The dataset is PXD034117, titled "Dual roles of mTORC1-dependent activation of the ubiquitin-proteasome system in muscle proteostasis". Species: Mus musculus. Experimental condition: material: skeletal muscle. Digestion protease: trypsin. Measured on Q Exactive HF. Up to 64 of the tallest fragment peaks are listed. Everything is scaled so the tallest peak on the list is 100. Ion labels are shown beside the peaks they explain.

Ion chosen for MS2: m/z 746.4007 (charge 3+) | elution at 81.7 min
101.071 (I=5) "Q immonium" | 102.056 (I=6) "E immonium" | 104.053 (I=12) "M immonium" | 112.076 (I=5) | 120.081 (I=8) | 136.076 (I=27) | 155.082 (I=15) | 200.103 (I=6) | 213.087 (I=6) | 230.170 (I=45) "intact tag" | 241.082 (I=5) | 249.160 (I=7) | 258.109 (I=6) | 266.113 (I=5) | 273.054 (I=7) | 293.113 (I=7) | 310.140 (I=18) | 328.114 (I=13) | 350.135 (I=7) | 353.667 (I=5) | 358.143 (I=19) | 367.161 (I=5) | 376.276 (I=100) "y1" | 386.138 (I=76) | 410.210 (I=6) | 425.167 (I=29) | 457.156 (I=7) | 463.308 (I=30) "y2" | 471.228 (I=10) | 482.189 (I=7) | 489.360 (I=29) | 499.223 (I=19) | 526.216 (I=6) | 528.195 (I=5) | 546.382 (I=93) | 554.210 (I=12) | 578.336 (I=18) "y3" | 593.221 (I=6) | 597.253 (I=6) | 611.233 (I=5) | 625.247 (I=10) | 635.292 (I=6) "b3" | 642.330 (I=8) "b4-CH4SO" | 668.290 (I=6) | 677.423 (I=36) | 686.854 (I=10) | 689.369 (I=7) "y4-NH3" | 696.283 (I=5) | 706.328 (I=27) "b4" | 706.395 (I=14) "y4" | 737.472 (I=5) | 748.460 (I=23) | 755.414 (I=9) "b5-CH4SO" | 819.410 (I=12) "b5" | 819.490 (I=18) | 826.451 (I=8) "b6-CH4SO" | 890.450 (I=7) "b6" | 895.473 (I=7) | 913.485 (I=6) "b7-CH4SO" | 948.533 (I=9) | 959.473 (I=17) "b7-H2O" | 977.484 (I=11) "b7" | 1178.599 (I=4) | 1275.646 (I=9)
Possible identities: {"(+229.16)-M(+15.99)EEALASLAQELQDSK(+229.16)": 0.99}
Calculated monoisotopic mass: 2236.1663 Da; Share of listed intensity explained: 35%; Bond coverage: 9 of 15; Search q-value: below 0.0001; Measured neutral mass: 2236.180 Da